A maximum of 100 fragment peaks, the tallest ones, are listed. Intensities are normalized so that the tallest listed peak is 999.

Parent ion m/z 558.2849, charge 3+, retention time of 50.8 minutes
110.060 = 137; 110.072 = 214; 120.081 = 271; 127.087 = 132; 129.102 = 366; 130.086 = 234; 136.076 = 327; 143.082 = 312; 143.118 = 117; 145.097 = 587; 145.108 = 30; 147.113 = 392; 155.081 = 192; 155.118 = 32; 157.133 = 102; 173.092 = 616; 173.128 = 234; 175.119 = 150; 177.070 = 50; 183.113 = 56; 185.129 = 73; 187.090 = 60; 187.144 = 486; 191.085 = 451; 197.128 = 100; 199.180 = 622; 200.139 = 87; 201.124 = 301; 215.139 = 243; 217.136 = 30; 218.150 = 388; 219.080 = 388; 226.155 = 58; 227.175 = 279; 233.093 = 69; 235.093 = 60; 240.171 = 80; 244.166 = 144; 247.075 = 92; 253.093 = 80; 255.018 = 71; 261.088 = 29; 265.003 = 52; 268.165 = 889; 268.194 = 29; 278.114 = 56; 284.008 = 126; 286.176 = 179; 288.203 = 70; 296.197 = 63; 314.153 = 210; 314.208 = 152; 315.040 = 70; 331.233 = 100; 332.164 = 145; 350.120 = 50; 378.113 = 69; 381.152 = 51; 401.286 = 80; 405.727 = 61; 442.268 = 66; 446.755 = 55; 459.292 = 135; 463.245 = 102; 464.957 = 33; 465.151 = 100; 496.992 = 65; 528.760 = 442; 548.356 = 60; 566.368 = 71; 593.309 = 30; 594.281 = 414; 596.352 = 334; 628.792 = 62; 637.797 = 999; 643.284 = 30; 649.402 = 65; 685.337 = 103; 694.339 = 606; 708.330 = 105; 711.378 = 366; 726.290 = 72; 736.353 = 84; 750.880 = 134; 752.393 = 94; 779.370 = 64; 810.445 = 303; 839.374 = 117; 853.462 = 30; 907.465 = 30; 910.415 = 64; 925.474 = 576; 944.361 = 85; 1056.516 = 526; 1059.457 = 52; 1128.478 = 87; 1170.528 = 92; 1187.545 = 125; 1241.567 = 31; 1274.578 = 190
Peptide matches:
1. ATILSMMDVDHQIAK (99%)
PTMs: none; Theoretical neutral mass: 1671.8324 Da; Precursor mass error: +0.3 ppm; Intensity explained: 76%; Bonds covered: 13 of 14; From protein: T-complex protein 1 subunit epsilon (CCT5, P48643); Location: 75-89; Species: Homo sapiens; Neutral mass: 1671.833 Da; Residues the ladder does not order: A1-T2
Ions assigned:
110.072 → H immonium
129.102 → y1-H2O
130.086 → y1-NH3
145.097 → a2
147.113 → y1
155.081 → b2-H2O
157.133 → internal IA-CO
173.092 → b2
185.129 → internal IA
187.144 → internal TI-CO
191.085 → internal SM-CO
197.128 → internal TI-H2O
199.180 → internal IL-CO
200.139 → y2-H2O
201.124 → y2-NH3
215.139 → internal TI
218.150 → y2
219.080 → internal SM
227.175 → internal IL
247.075 → internal MD
253.093 → internal DH
268.165 → b3-H2O
286.176 → b3
314.153 → internal LSM-H2O
314.208 → y3-NH3
331.233 → y3
332.164 → internal LSM
350.120 → internal SMM
378.113 → internal MMD
381.152 → internal DHQ
405.727 → y7^2
442.268 → y4-NH3
459.292 → y4
463.245 → y8^2
465.151 → internal SMMD
528.760 → y9^2
594.281 → y10^2
596.352 → y5
628.792 → y11-H2O^2
637.797 → y11^2
685.337 → y12-H2O^2
694.339 → y12^2
711.378 → y6
750.880 → y13^2
810.445 → y7
907.465 → y8-H2O
925.474 → y8
1056.516 → y9
1170.528 → y10-NH3
1187.545 → y10
1274.578 → y11

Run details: The sample originates from Homo sapiens. The technique used to fragment the peptides was HCD.